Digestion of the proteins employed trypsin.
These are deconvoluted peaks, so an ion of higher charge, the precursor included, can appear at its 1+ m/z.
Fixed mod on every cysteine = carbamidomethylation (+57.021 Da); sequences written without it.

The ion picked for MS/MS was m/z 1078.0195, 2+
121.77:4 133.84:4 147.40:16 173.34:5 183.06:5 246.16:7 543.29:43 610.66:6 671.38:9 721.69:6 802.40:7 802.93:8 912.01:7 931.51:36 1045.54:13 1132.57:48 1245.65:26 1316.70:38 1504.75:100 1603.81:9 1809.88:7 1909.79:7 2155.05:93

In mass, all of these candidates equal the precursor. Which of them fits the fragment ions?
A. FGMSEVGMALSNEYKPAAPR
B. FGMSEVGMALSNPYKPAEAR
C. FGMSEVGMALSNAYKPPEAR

B

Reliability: very high
Peak annotations: 246.16 (y2) | 543.29 (y5) | 671.38 (y6) | 931.51 (y8) | 1045.54 (y9) | 1132.57 (y10) | 1245.65 (y11) | 1316.70 (y12) | 1504.75 (y14) | 1603.81 (y15)